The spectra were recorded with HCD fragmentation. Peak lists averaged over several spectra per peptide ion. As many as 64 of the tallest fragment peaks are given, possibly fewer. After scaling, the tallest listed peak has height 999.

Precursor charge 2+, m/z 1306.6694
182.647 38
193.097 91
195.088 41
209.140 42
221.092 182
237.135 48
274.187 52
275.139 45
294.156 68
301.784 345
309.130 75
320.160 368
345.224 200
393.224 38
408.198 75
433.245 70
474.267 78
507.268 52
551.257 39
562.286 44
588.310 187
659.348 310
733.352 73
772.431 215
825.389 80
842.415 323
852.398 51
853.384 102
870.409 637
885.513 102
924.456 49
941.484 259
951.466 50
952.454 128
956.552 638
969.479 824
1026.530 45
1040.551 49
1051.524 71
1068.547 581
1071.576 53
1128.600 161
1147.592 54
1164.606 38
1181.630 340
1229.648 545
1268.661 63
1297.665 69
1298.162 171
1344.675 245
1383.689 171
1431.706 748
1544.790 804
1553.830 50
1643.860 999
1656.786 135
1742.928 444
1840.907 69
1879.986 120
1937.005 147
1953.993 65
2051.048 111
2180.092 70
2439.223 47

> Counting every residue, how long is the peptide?
25 residues in total.

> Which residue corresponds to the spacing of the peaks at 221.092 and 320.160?
Observed 99.068, residue mass 99.068, matched to valine (V).

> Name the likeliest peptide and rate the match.
1. GYVLENGHVVLSDTGDALLANEAVR (confidence 0.99)

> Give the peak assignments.
193.10	a2
195.09	int. GH
209.14	int. HV-CO
221.09	b2
237.14	int. HV
274.19	y2
294.16	int. GHV
309.13	int. NGH
320.16	b3
345.22	y3
393.22	int. GHVV
408.20	int. NGHV
433.25	b4
474.27	y4
562.29	b5
588.31	y5
659.35	y6
733.35	b7
772.43	y7
842.42	a8
852.40	b8-H2O
853.38	b8-NH3
870.41	b8
885.51	y8
941.48	a9
951.47	b9-H2O
952.45	b9-NH3
956.55	y9
969.48	b9
1040.55	a10
1051.52	b10-NH3
1068.55	b10
1071.58	y10
1128.60	y11
1164.61	b11-NH3
1181.63	b11
1229.65	y12
1268.66	b12
1297.67	precursor-H2O^2
1298.16	precursor-NH3^2
1344.68	y13
1383.69	b13
1431.71	y14
1544.79	y15
1643.86	y16
1656.79	b16
1742.93	y17
1840.91	b18
1879.99	y18
1937.01	y19
1953.99	b19
2051.05	y20
2180.09	y21

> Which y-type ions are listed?
y2, y3, y4, y5, y6, y7, y8, y9, y10, y11, y12, y13, y14, y15, y16, y17, y18, y19, y20 and y21.